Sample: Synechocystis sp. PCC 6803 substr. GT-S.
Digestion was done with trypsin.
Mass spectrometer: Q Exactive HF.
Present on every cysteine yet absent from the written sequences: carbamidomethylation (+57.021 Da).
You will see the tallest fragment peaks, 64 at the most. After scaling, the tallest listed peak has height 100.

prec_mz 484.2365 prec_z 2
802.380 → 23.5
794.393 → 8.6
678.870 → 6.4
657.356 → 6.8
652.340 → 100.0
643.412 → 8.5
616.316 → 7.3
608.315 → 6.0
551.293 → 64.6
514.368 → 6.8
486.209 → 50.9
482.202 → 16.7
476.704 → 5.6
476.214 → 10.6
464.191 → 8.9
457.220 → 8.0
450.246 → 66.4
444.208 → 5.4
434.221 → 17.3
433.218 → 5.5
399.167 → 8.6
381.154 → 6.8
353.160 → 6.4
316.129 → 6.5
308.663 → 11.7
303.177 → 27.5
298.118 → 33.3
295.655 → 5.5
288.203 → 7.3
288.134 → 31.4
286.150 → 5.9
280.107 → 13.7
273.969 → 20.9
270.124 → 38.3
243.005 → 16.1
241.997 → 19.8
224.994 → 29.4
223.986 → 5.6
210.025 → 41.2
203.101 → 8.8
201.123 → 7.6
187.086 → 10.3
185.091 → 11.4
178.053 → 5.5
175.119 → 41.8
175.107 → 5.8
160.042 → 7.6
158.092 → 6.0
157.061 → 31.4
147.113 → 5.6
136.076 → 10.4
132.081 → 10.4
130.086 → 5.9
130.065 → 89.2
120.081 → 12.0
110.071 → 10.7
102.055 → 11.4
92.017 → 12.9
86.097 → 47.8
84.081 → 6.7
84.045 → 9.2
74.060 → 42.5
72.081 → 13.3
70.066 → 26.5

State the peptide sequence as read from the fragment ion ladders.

Given a precursor m/z of 484.2365 and a charge of 2+, the neutral mass equals 966.458 Da.

y ladder, starting at 19.018 for water plus a proton, read from the C-terminus:
y1 175.119: +156.101 = R
y2 303.177: +128.058 = Q
y3 450.246: +147.069 = F
y4 551.293: +101.047 = T
y5 652.340: +101.047 = T
End of the y ladder to MH+: 315.13 = a gap that may be E + W (this step gives no order)

These steps get as far as <gap 315.13>TTFQR, leaving the gaps open.

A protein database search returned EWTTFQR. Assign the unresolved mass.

315.13: EW, 315.122 by calculation
Peptide mass: 966.456 Da (calculated).

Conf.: 0.99
Fragment matches:
ion	m/z
immonium T	74.060
immonium E-H2O	84.045
a1+	102.055
immonium F	120.081
y1-NH3+	158.092
y1+	175.119
y2-NH3+	286.150
a2+	288.134
b2-H2O+	298.118
y2+	303.177
b2+	316.129
b3-H2O+	399.167
y3-NH3+	433.218
y3+	450.246
y4+	551.293
y5+	652.340